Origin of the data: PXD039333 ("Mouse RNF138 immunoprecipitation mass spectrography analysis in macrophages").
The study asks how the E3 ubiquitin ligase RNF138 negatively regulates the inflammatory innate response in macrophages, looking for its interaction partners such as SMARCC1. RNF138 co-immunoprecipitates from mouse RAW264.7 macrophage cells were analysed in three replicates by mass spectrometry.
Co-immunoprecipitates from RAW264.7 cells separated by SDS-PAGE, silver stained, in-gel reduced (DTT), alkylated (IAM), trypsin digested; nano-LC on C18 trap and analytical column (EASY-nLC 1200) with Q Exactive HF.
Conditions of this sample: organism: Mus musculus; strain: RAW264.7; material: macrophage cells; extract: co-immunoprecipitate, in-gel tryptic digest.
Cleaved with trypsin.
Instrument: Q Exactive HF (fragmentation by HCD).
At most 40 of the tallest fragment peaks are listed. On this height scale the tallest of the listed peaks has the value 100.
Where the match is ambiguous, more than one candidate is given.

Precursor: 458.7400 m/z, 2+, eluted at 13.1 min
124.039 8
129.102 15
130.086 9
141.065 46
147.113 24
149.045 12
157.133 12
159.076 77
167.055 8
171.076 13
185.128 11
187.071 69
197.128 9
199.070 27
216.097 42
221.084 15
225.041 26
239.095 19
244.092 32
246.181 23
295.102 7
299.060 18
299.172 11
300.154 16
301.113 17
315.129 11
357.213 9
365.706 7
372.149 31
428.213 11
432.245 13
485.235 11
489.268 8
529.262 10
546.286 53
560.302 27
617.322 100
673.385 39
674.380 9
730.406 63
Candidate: GELANE(cam)VK, high, 90%
Theoretical neutral mass: 915.4662 Da | Mass error: -0.8 ppm | Bonds covered: 6 of 7 | Neutral mass: 915.465 Da | Order not fixed by the main ion series: G1-E2
Annotation:
617.32: y5
159.08: a2
187.07: b2
730.41: y6
546.29: y4
372.15: internal ANE(cam)
147.11: y1
246.18: y2
301.11: internal NE(cam)
300.15: b3
129.10: y1-H2O
432.25: y3
157.13: internal LA-CO
485.24: b5
428.21: internal ELAN
185.13: internal LA
299.17: internal LAN
529.26: y4-NH3
130.09: y1-NH3
365.71: y6++